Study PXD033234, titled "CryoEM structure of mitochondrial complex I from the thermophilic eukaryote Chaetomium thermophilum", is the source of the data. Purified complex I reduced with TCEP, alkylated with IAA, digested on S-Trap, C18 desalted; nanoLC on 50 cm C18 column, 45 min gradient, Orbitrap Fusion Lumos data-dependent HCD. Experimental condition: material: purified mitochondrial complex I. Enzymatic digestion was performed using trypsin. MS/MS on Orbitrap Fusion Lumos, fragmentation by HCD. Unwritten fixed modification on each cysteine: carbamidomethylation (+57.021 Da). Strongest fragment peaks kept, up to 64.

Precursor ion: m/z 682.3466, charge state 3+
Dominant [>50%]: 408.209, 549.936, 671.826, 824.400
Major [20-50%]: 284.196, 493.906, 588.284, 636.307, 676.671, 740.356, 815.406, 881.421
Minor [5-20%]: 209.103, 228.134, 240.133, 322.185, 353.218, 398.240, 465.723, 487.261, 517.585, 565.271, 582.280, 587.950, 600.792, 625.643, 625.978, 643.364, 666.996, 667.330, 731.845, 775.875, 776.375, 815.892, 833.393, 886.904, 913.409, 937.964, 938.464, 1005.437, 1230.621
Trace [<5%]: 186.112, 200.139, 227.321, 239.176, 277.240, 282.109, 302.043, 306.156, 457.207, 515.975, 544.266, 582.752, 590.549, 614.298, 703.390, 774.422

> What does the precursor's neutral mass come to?
2044.018 Da, from (m/z − 1.00728) × 3.

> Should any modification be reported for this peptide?
Yes. Present: deamidation on N14.

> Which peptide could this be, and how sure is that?
GLLNPAHAAAAGAN(deam)GDRPQSR [confident]

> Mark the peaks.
{"LN-CO internal": 200.139, "AH internal": 209.103, "LN internal": 228.134, "b_3": 284.196, "PAH internal": 306.156, "y_5(2+)": 322.185, "b_4": 398.240, "y_7(2+)": 408.209, "y_8-NH3(2+)": 457.207, "y_8(2+)": 465.723, "y_4": 487.261, "y_11(2+)": 565.271, "y_18(3+)": 587.950, "y_18(3+) M+1": 588.284, "y_12(2+)": 600.792, "y_19(3+)": 625.643, "y_19(3+) M+1": 625.978, "y_13(2+)": 636.307, "y_5": 643.364, "y_14(2+)": 671.826, "prec-NH3(3+)": 676.671, "b_7": 703.390, "y_15-NH3(2+)": 731.845, "y_15(2+)": 740.356, "b_8": 774.422, "y_16(2+)": 775.875, "y_16(2+) M+1": 776.375, "y_7": 815.406, "y_17-NH3(2+)": 815.892, "y_17(2+)": 824.400, "y_18(2+)": 881.421, "y_8-NH3": 913.409, "y_19(2+)": 937.964, "y_19(2+) M+1": 938.464, "b_14": 1230.621}